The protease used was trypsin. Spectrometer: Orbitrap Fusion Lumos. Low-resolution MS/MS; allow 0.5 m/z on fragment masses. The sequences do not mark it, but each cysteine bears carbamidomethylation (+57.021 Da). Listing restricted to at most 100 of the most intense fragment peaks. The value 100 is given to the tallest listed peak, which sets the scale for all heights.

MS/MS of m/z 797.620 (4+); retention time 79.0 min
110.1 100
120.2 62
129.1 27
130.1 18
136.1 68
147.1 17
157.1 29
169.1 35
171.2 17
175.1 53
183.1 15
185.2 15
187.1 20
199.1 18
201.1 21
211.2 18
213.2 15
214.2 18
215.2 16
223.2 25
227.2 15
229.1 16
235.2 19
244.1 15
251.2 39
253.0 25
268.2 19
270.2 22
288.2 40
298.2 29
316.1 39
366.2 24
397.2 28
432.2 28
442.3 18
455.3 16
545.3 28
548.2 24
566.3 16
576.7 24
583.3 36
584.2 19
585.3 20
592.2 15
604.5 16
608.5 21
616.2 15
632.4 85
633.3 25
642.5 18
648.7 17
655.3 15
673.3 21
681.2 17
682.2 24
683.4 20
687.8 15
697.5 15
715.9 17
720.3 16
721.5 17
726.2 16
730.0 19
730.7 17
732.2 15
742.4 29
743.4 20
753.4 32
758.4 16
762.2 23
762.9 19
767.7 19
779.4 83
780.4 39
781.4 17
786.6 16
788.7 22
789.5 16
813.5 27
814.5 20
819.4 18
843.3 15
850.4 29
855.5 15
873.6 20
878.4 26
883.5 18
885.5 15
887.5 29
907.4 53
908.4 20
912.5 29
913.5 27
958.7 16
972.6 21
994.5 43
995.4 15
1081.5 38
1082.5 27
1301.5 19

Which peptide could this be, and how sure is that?
#1 EWLHDSQM[Oxidation]DLHDIHIGYSSGAFSLQER 99%

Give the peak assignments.
175.1 is y1; 432.2 is y3; 545.3 is y4; 632.4 is y5; 779.4 is y6; 850.4 is y7; 907.4 is y8; 994.5 is y9; 1081.5 is y10; 1301.5 is y12; 316.1 is b2; 566.3 is b4; 681.2 is b5; 887.5 is b14++; 972.6 is b16++; 157.1 is y1-H2O; 548.2 is b4-H2O; 288.2 is a2; 878.4 is b14-H2O++ or b7-H2O; 110.1 is imm(H); 120.2 is imm(F); 136.1 is imm(Y); 633.3 is y5 13C; 780.4 is y6 13C; 908.4 is y8 13C; 995.4 is y9 13C; 1082.5 is y10 13C

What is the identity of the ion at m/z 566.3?
That peak, m/z 566.3, is b4: the first 4 residues (EWLH), charge 1+.

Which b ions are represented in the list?
b2, b4, b5, b14 and b16.